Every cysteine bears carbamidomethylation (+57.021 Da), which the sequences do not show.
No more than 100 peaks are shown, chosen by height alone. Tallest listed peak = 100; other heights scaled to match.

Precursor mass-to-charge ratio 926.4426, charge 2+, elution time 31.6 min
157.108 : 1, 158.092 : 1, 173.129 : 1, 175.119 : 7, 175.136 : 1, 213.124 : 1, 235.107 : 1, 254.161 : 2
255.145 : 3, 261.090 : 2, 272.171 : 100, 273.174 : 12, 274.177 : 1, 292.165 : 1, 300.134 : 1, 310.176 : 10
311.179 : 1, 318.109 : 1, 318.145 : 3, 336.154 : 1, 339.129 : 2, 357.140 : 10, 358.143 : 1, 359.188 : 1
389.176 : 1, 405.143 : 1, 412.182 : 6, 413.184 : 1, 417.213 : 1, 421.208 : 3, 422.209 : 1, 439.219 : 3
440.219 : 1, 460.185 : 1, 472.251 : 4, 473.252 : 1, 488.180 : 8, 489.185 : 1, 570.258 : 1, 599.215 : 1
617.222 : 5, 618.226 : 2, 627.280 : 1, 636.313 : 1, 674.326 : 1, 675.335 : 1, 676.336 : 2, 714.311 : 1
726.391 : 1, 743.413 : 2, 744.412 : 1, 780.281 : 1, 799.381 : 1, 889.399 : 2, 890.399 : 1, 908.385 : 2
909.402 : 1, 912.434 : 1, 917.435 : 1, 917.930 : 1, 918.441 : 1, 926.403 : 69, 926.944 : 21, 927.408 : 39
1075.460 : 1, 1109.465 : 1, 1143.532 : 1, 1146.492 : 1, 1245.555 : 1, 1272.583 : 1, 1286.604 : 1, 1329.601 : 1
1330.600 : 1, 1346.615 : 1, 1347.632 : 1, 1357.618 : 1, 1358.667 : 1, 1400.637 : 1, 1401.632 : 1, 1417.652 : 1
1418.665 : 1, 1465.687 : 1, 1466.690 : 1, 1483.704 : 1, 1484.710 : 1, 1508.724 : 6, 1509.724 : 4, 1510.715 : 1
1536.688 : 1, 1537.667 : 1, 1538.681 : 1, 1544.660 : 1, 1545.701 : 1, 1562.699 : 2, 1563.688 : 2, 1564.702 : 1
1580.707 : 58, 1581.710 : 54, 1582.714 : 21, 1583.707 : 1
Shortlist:
1. FSTVAGESGSADTVRDPR - 0.60
2. another sequence or form - 0.40
Measured neutral mass: 1850.871 Da
Fragment ions:
175.119  y1+
272.171  y2+
743.413  y6+
1346.615  y13+
1417.652  y14+
235.107  b2+
336.154  b3+
1109.465  b12+
1465.687  b15+
1580.707  b16+
157.108  y1-H2O+
158.092  y1-NH3+
254.161  y2-H2O+
255.145  y2-NH3+
726.391  y6-NH3+
1143.532  y11-NH3+
1272.583  y12-NH3+
1329.601  y13-NH3+
1400.637  y14-NH3+
318.145  b3-H2O+
417.213  b4-H2O+
1562.699  b16-H2O+
917.435  parent-H2O++
472.251  int(DTVR)
273.174  y2+ 13C
274.177  y2+ 13C2
473.252  int(DTVR) 13C
744.412  y6+ 13C
917.930  parent-H2O++ 13C
1330.600  y13-NH3+ 13C
1401.632  y14-NH3+ 13C
1418.665  y14+ 13C
1466.690  b15+ 13C
1581.710  b16+ 13C
1582.714  b16+ 13C2
1583.707  b16+ 13C3

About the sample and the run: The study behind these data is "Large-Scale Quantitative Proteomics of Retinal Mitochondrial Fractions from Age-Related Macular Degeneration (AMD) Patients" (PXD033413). The sample was prepared from Homo sapiens. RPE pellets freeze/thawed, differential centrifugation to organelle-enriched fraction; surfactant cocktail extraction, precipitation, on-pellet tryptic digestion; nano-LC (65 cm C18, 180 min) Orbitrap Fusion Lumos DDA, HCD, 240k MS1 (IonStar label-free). Sample details: material: retinal pigment epithelium, organelle-enriched fraction; clinical group: early AMD (Minnesota Grading System stage 2). The digesting enzyme was trypsin. The peptides were measured on Orbitrap Fusion Lumos.